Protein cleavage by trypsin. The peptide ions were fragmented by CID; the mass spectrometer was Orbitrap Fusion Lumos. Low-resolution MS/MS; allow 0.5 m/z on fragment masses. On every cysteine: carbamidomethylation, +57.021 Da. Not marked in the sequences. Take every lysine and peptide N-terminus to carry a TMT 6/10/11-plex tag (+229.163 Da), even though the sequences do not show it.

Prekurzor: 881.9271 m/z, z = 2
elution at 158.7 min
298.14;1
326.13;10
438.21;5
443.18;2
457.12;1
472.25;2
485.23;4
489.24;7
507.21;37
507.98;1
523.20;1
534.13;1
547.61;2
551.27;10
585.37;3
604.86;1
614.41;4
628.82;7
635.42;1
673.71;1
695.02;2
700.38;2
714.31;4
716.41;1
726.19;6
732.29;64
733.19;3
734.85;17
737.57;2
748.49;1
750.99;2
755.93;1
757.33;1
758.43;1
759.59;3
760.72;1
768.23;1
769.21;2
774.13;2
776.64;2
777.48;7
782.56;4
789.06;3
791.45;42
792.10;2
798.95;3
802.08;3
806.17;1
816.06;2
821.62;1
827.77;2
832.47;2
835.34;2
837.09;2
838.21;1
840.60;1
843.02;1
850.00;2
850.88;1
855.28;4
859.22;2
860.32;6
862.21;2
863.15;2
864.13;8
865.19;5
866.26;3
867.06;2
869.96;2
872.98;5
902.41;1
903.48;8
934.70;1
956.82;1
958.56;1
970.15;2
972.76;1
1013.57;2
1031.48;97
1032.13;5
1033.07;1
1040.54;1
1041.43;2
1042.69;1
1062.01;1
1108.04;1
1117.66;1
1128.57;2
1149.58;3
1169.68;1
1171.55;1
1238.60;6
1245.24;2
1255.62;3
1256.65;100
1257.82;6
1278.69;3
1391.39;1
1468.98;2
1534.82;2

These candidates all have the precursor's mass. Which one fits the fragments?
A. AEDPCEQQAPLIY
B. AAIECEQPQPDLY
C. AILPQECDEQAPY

Answer: B (AAIECEQPQPDLY). Matched ions (b and y): 3 for A, 15 for B and 1 for C.

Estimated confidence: secure
Fragment annotation:
507.21 y4
732.29 y6
860.32 y7
1149.58 y9
1278.69 y10
485.23 b3
614.41 b4
903.48 b6
1031.48 b7
1128.57 b8
1256.65 b9
489.24 y4-H2O
714.31 y6-H2O
1238.60 b9-H2O
872.98 precursor-H2O 2+
733.19 y6 isotope
1257.82 b9 isotope